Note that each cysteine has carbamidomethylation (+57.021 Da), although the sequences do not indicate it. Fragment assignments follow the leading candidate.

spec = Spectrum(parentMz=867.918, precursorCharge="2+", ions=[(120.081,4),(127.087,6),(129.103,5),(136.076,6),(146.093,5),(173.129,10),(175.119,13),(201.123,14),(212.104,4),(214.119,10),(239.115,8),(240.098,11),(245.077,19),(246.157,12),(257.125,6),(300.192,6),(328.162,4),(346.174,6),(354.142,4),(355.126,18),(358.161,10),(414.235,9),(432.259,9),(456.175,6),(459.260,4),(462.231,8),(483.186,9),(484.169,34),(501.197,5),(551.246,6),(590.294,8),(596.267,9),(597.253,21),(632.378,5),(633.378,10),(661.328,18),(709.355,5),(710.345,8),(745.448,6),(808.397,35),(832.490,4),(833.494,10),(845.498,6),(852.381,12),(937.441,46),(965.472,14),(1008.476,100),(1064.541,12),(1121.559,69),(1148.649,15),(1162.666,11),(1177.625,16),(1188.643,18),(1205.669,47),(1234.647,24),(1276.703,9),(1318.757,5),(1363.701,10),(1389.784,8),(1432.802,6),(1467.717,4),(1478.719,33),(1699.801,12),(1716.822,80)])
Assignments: {"y1": 175.119, "y2": 246.157, "y4": 462.231, "y5": 590.294, "y6": 661.328, "y7": 808.397, "y8": 937.441, "y9": 1008.476, "y10": 1121.559, "y11": 1234.647, "y12": 1363.701, "y13": 1478.719, "b2": 257.125, "b4": 501.197, "b2-H2O": 239.115, "b2-NH3": 240.098, "b3-H2O": 354.142, "b3-NH3": 355.126, "b4-H2O": 483.186, "b4-NH3": 484.169, "b5-H2O": 596.267, "b5-NH3": 597.253, "b6-H2O": 709.355, "b6-NH3": 710.345, "internal DE": 245.077, "internal DEL": 358.161, "immonium F": 120.081}
Best candidate: QQDELLAEFAQSEAR
Confidence in the match: firm
PTMs: none; Matched intensity: 57%; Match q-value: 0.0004; Precursor neutral mass: 1733.821 Da

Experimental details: Sample from Enterobacter cloacae. Protease: trypsin. Which instrument? Q Exactive Plus. Fragments with a clear isotope pattern were recalculated as singly charged ions.